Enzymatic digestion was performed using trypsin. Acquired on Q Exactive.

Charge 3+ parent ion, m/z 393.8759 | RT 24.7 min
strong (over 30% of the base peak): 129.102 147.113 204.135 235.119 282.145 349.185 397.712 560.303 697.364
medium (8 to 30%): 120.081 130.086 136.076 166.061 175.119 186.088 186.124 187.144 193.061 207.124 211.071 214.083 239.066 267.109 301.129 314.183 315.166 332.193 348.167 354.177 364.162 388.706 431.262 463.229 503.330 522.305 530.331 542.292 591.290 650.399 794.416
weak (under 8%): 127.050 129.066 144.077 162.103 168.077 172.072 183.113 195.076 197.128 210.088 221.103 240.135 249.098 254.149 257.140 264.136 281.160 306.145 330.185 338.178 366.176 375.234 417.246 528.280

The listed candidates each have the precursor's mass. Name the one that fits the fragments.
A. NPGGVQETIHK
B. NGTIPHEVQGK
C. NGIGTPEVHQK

B - NGTIPHEVQGK. Count the b and y ions that match: 2 for A, 10 for B and 2 for C.

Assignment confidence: 0.99
Explained peaks:
* 129.102 = y1-18
* 130.086 = y1-17
* 144.077 = a2
* 147.113 = y1
* 172.072 = b2
* 186.088 = int QG
* 186.124 = y2-18
* 204.135 = y2
* 207.124 = int PH-28
* 235.119 = int PH
* 249.098 = int HE-18
* 267.109 = int HE
* 314.183 = y3-18
* 315.166 = y3-17
* 332.193 = y3
* 349.185 = y6^2+
* 364.162 = int PHE
* 366.176 = b7-18^2+
* 388.706 = y7-18^2+
* 397.712 = y7^2+
* 431.262 = y4
* 463.229 = int PHEV
* 542.292 = y5-18
* 560.303 = y5
* 591.290 = int PHEVQ
* 697.364 = y6
* 794.416 = y7